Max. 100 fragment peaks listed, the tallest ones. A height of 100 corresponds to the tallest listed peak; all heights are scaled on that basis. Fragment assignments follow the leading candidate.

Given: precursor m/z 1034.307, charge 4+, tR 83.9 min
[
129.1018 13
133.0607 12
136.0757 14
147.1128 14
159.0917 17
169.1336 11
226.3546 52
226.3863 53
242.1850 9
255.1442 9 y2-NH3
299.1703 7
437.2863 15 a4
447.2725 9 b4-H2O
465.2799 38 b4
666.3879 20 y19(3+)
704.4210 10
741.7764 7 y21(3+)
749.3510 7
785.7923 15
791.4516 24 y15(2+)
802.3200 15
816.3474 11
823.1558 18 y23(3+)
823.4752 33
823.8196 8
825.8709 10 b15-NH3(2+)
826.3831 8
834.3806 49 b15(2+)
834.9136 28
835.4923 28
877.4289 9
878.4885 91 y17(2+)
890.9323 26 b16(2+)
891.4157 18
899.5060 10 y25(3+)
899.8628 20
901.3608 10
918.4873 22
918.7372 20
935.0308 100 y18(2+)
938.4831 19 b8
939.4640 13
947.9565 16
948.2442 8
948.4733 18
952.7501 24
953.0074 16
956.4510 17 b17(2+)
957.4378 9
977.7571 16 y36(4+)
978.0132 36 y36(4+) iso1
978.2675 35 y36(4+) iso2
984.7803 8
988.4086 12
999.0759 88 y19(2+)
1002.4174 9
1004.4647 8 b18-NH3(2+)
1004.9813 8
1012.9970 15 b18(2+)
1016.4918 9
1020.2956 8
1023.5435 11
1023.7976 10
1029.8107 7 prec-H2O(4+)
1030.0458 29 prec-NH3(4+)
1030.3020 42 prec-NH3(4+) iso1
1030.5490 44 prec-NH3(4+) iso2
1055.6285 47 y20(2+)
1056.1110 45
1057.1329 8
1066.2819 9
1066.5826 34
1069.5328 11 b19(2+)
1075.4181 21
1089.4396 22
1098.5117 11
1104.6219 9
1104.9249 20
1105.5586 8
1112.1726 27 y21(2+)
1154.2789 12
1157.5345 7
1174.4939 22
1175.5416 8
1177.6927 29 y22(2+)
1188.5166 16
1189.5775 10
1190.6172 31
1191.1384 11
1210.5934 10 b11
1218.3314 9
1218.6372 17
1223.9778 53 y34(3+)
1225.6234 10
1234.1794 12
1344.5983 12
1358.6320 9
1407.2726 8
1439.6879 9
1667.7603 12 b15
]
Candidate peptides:
#1 IITHPNFN[Deamidated]GNTLDNDIMLIKLSSPATLNSRVATVSLPR | favoured, 75%
#2 IITHPN[Deamidated]FNGNTLDNDIMLIKLSSPATLNSRVATVSLPR | outside chance, 10%

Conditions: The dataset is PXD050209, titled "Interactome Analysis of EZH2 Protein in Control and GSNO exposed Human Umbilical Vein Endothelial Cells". The sample is from Homo sapiens. Cells treated with 100 µM GSNO for 30 min; RIPA lysis; EZH2 immunoprecipitation on protein A magnetic beads; TCEP/iodoacetamide, trypsin digestion, C18 cleanup; nanoLC C18 110 min gradient, Orbitrap Exploris 240 DDA top 20. The sample: strain: HUVEC; material: endothelial cell lysate; extract: EZH2 immunoprecipitate. The protein sample was treated with trypsin for digestion. MS instrument: Orbitrap Exploris 240 | fragmentation: HCD.